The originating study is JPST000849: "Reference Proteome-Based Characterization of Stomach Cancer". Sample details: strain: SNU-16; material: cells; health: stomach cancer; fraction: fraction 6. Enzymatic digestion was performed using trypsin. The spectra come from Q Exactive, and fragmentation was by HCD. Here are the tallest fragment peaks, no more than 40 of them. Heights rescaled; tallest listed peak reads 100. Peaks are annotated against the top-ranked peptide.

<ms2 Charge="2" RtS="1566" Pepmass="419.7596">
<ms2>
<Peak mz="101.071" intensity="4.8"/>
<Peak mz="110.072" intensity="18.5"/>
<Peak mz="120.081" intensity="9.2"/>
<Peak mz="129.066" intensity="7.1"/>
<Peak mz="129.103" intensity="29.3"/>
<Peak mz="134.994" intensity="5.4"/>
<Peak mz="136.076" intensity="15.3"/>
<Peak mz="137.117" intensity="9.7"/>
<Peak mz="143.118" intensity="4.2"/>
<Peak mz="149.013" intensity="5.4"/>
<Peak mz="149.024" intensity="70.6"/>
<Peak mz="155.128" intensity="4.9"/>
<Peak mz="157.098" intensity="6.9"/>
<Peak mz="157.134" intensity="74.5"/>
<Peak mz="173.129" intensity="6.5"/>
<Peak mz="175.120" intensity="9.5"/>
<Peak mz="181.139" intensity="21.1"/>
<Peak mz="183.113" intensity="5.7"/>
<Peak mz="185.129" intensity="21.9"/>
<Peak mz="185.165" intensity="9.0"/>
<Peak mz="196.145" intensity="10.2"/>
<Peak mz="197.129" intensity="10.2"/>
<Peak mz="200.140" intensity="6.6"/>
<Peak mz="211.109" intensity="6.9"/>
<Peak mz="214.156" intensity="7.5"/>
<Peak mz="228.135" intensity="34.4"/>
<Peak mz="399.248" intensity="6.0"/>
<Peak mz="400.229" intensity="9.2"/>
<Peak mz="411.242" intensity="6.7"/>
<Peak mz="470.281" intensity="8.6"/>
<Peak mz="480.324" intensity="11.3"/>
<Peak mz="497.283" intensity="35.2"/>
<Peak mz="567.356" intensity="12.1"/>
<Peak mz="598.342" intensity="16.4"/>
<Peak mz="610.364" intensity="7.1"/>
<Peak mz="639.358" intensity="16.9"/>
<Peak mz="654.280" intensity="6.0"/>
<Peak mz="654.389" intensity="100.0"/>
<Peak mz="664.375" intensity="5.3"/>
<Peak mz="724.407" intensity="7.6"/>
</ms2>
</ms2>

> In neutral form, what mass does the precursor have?
837.505 Da, where the mass equals 2 times (m/z − 1.00728).

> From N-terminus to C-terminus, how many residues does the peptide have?
8 residues long.

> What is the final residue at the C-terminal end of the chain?
Arginine, written R.

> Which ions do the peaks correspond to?
y1 +R(+6.02) at 181.139; y4 +SVI at 480.324; y5 +S at 567.356; y6 +S at 654.389; b2 +AL at 185.129; a2 at 157.134; precursor-NH3 2+ at 411.242

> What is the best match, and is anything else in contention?
ALSSSVIR(+6.02) [99%]

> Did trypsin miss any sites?
No site was missed.